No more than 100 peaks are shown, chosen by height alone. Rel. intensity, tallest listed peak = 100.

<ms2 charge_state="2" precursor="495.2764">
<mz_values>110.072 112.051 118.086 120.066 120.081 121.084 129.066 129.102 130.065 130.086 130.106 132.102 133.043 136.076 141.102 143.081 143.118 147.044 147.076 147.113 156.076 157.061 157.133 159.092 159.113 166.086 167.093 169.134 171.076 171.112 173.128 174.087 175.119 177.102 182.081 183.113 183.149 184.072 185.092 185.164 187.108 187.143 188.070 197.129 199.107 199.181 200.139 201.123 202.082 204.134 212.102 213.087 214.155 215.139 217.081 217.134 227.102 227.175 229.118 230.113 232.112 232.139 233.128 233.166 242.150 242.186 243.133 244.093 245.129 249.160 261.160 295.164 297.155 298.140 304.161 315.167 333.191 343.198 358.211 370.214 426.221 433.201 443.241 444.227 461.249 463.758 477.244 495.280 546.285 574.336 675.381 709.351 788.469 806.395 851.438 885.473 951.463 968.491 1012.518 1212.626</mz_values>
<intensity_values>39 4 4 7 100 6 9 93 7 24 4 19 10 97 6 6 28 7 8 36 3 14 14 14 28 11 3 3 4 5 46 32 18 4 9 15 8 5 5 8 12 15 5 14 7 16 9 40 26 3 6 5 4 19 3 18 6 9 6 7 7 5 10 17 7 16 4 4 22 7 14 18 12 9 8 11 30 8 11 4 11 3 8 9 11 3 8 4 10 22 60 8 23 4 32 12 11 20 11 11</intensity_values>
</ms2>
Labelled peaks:
m/z 147.113: y1 +K
m/z 333.191: y2 +W
m/z 461.249: y3 +Q
m/z 574.336: y4 +L
m/z 675.381: y5 +T
m/z 788.469: y6 +L
m/z 202.082: b2 +NS
m/z 315.167: b3 +L
m/z 129.102: y1-H2O
m/z 130.086: y1-NH3
m/z 443.241: y3-H2O
m/z 444.227: y3-NH3
m/z 184.072: b2-H2O
m/z 297.155: b3-H2O
m/z 298.140: b3-NH3
m/z 174.087: a2
m/z 343.198: int TLQ
m/z 159.092: imm(W)
m/z 130.106: y1-H2O 13C
Peptide candidates:
1. NSLTLQWK (prob. 99%)
Mods: none; Formula: C45H72N12O13; Monoisotopic mass: 988.5342 Da; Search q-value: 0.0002; Organism: Mus musculus; Residues whose order the peaks leave open: N1-S2

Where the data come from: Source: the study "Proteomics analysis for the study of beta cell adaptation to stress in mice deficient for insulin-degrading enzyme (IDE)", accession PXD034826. organism=Mus musculus. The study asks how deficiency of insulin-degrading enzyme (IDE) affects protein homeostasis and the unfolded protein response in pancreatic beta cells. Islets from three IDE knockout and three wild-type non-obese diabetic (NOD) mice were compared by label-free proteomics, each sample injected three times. Recorded for this sample: strain: NOD; material: pancreatic islets. Peptides were produced with trypsin as the protease. The instrument was timsTOF. Charge deconvolution was applied to those fragments whose charge was readable.